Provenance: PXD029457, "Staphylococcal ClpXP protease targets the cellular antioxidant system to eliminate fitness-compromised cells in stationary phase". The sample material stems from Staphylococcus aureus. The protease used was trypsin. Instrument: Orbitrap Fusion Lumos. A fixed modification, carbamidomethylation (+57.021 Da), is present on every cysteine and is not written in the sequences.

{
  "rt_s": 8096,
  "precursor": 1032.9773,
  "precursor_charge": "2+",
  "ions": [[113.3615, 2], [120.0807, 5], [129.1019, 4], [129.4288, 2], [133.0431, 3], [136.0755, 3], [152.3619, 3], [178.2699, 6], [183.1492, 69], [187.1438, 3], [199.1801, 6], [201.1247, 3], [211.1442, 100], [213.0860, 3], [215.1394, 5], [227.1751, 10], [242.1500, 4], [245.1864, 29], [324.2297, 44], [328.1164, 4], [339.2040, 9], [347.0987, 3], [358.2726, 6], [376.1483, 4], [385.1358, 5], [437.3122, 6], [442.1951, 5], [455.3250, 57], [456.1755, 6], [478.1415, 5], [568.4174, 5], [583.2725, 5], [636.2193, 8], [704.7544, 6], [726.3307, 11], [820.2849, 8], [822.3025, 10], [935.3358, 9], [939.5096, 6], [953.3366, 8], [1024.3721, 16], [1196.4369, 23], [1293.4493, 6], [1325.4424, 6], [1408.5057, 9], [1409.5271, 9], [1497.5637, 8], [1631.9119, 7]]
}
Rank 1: WTGMCGEMAGDETAIPLLL 0.99
Modified residues: only the fixed ones; Calculated mass: 2063.9366 Da; Error: +1.7 ppm; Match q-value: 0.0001; Measured neutral mass: 2063.940 Da; Cleavage: one end was not made by the enzyme; Order not shown by the fragments: W1-C5, G6-E7, G10-D11, T13-A14
Fragment matches: [(133.04, "imm. C(cam)"), (227.18, "y2-H2O"), (245.19, "y2"), (324.23, "IPL internal"), (358.27, "y3"), (437.31, "y4-H2O"), (455.33, "y4"), (478.14, "MCGE internal"), (568.42, "y5"), (636.22, "b5"), (822.30, "b7"), (935.34, "b8-H2O"), (953.34, "b8"), (1024.37, "b9"), (1196.44, "b11"), (1325.44, "b12"), (1408.51, "b13-H2O"), (1497.56, "b14")]